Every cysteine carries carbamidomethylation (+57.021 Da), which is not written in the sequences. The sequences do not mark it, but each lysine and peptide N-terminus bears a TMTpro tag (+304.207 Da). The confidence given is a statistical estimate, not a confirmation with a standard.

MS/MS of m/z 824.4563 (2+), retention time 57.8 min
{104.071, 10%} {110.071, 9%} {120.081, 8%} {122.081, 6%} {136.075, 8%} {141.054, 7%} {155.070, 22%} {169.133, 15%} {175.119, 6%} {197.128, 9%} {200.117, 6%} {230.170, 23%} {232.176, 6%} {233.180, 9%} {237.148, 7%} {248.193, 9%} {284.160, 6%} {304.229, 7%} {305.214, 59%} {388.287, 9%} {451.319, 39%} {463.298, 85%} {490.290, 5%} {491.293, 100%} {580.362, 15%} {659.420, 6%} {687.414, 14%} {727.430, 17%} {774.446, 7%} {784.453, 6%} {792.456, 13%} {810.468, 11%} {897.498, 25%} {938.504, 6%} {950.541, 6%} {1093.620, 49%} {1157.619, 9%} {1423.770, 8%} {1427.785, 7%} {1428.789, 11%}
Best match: WPVSM(+15.99)FEK
ID confidence: 99%
Alternatives: -
Modifications: oxidation on M5
Precursor error: -0.4 ppm
Share of listed intensity explained: 72%
Backbone bonds with an ion: 6 of 7
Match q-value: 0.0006
Residues the ladder does not order: P2-V3
Peak labels:
b_1+	491.293
a_1+	463.298
whole tag	305.214
y_7-CH4SO+	1093.620
y_1+	451.319
y_5-CH4SO+	897.498
y_3+	727.430
y_2+	580.362
internal PV-CO	169.133
b_3+	687.414
p-CH4SO++	792.456
y_4-CH4SO+	810.468
internal PV	197.128
y_7+	1157.619
imm F	120.081
b_4+	774.446
a_3+	659.420
internal PVS	284.160

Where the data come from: The sample was taken from Homo sapiens. Time-resolved IMPRINTS-CETSA (thermal shift proteomics) study of PC3 prostate cancer cells treated with 1 mM gemfibrozil, to find proteins whose thermal stability changes over time after treatment. DMSO control and four treatment times (30 min, 2 h, 6 h, 12 h) in three biological replicates were TMT16-multiplexed per heating temperature and fractionated before LC-MS. Sample conditions: strain: PC3; fraction: 18. Cleavage enzyme: trypsin. Fragmentation by HCD; spectra measured on Q Exactive.